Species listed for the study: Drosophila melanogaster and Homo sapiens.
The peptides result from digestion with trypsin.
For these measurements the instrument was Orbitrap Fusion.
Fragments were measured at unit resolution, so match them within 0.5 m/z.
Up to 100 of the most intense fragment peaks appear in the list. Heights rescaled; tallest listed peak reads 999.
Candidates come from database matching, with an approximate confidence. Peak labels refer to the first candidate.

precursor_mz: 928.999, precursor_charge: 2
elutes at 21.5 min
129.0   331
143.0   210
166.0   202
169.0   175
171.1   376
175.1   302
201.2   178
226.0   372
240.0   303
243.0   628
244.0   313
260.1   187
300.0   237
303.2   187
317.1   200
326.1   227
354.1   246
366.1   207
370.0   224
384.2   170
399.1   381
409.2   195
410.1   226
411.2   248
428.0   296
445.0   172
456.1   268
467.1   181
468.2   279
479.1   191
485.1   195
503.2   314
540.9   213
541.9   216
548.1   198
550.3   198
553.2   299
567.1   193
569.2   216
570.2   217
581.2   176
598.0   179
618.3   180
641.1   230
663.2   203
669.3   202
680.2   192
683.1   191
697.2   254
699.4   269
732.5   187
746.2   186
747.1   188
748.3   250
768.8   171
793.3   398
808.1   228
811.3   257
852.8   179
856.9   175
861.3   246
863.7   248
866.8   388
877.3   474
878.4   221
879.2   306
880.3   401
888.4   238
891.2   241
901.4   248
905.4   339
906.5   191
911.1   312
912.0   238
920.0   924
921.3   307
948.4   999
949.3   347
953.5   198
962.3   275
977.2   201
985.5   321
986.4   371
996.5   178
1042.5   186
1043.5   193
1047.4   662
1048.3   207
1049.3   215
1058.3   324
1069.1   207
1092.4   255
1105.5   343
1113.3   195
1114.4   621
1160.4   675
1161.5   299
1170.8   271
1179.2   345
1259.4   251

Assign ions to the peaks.
129.0 -> y1-H2O; 226.0 -> b2-NH3; 243.0 -> b2; 260.1 -> y2; 300.0 -> b3; 410.1 -> b4-H2O; 428.0 -> b4; 467.1 -> b5-H2O; 468.2 -> b5-NH3; 485.1 -> b5; 503.2 -> y4; 570.2 -> a6; 581.2 -> b6-NH3; 598.0 -> b6; 618.3 -> y5; 669.3 -> a7; 680.2 -> b7-NH3; 697.2 -> b7; 746.2 -> y6; 793.3 -> b8-NH3; 877.3 -> y7; 878.4 -> y7 isotope; 920.0 -> prec-H2O++; 948.4 -> y8; 949.3 -> y8 isotope; 1047.4 -> y9; 1048.3 -> y9 isotope; 1160.4 -> y10; 1161.5 -> y10 isotope

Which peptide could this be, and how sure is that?
NQGQGLVIVAMQDDKIK (0.99)